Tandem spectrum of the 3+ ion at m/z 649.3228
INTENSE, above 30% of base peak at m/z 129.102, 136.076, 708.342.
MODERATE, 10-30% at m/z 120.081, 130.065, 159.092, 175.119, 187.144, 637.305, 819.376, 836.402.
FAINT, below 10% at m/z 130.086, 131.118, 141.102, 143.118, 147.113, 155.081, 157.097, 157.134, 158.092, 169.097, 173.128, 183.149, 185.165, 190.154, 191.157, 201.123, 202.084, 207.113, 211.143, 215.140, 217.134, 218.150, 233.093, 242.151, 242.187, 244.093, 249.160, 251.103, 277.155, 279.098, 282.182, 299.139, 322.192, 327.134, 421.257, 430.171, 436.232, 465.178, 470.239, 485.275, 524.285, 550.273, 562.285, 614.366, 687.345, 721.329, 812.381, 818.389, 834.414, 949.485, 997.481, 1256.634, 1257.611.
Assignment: IKQDWYYLQASNNFR, probability 99%
PTMs: none
Calculated mass: 1944.9482 Da
Error: -0.9 ppm
Matched intensity: 58%
Backbone bonds with an ion: 10 of 14
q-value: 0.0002
Measured neutral mass: 1944.947 Da
Stretches of unproven order: I1-K2, Q3-D4, W5-Y6, N13-F14
Identified fragments: 120.081 F immonium; 136.076 Y immonium; 158.092 y1-NH3; 159.092 W immonium; 175.119 y1; 202.084 internal SN; 242.151 internal LQ; 242.187 b2; 244.093 internal QD; 249.160 internal YL-CO; 277.155 internal YL; 299.139 internal YY-CO; 327.134 internal YY; 430.171 internal QDW; 436.232 y3; 465.178 internal DWY; 485.275 b4; 550.273 y4; 637.305 y5; 708.342 y6; 818.389 y7-H2O; 819.376 y7-NH3; 834.414 b6; 836.402 y7; 949.485 y8; 997.481 b7; 1257.611 y10-H2O

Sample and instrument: The protease used was trypsin. Spectra from Q Exactive HF, fragmentation method HCD.